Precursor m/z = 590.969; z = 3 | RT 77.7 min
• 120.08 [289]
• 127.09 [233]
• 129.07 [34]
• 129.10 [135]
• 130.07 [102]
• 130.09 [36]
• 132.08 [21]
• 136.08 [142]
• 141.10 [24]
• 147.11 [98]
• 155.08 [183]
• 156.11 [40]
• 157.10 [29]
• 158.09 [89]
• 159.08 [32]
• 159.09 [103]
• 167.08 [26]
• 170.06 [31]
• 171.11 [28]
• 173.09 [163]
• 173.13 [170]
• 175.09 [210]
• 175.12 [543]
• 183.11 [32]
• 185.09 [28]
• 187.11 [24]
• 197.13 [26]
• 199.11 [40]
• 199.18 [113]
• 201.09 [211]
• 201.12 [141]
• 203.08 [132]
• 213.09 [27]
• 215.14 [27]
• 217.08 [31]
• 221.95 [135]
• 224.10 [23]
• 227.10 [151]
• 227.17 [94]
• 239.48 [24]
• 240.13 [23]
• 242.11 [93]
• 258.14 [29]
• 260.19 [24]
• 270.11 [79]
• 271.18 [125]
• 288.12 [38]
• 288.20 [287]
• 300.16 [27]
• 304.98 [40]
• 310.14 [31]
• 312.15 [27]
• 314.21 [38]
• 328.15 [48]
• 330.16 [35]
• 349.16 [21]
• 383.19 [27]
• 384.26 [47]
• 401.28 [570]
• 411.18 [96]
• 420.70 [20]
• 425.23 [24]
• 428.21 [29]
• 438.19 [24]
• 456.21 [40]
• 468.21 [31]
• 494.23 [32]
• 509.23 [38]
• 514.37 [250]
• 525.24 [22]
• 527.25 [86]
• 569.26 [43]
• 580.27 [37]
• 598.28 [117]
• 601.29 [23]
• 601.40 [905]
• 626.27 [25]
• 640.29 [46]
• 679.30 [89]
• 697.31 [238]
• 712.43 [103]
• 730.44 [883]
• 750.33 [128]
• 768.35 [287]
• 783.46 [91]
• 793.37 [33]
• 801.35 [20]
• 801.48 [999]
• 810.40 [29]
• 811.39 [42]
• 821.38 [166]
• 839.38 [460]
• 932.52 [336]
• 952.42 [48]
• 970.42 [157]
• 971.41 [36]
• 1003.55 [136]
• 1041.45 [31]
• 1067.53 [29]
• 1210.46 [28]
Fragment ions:
a2: 127.09
internal GA: 129.07
b2: 155.08
internal PS-28: 157.10
y1-17: 158.09
internal TG: 159.08
internal PS-18: 167.08
internal AE-28: 173.09
internal SI-28: 173.13
internal AM-28: 175.09
y1: 175.12
internal SI-18: 183.11
internal PS: 185.09
internal PE-28: 199.11
internal II-28: 199.18
internal AE: 201.09
internal SI: 201.12
internal AM: 203.08
internal ES: 217.08
b3-18: 224.10
internal PE: 227.10
internal II: 227.17
b3: 242.11
internal ETG-18: 270.11
y2-17: 271.18
internal ETG: 288.12
y2: 288.20
internal PET-18: 310.14
internal ESI-18: 312.15
internal SII: 314.21
internal PET: 328.15
internal ESI: 330.16
y3-17: 384.26
y3: 401.28
internal PSPE: 411.18
internal PETGA: 456.21
b5: 468.21
y4: 514.37
internal PETGAA: 527.25
b6: 569.26
a7: 598.28
y5: 601.40
b7: 626.27
b8-18: 679.30
b8: 697.31
y6-18: 712.43
y6: 730.44
b9-18: 750.33
b9: 768.35
y7-18: 783.46
y7: 801.48
a10: 811.39
b10-18: 821.38
b10: 839.38
y8: 932.52
b11-18: 952.42
b11: 970.42
y9: 1003.55
b12: 1041.45
Best hit: GPSPETGAAAMAESIIIR - confident
Cleavages seen: 15 of 17
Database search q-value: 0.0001
Source protein: Nuclear protein localization protein 4 homolog (Nploc4, A0A991EQV5)
Protein's organism: Mus musculus
Residues whose order the peaks leave open: G1-P2, P4-E5

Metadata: Taxonomy: Mus musculus. Experimental condition: material: male germ cells; fraction: fraction 2. Protease: trypsin. Instrument and fragmentation method: Q Exactive HF, HCD.